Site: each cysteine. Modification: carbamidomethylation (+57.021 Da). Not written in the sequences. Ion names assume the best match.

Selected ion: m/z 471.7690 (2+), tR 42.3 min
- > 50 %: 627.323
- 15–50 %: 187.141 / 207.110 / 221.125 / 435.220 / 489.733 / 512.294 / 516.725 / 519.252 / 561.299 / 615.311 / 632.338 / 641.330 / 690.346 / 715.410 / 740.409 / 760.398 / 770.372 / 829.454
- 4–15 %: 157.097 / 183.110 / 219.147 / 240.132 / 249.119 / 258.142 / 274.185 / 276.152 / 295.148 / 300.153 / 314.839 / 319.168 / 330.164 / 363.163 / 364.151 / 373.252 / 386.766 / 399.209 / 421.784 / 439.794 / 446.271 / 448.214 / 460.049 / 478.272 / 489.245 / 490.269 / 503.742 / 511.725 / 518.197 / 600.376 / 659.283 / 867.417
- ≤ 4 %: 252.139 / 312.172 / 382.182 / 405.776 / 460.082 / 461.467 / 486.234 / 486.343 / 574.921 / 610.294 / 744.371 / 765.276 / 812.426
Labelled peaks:
y2 +VR: 274.185
y3 +V: 373.252
y4 +I: 486.343
y5 +N: 600.376
y6 +D: 715.410
y7 +N: 829.454
y7-NH3: 812.426
ID: LNDNIVVR (0.90)
PTMs: none
Elemental formula: C40H71N13O13
Mass error: -6.3 ppm
Bond coverage: 6 of 7
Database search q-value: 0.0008
Measured neutral mass: 941.523 Da
Order not shown by the fragments: V7-R8

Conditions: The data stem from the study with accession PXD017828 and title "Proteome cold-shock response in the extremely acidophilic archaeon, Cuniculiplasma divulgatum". This sample is of Cuniculiplasma divulgatum origin. Experimental condition: strain: S5 (JCM 30642T); material: cells; medium: modified DSMZ medium 88. Digestion of the proteins employed trypsin.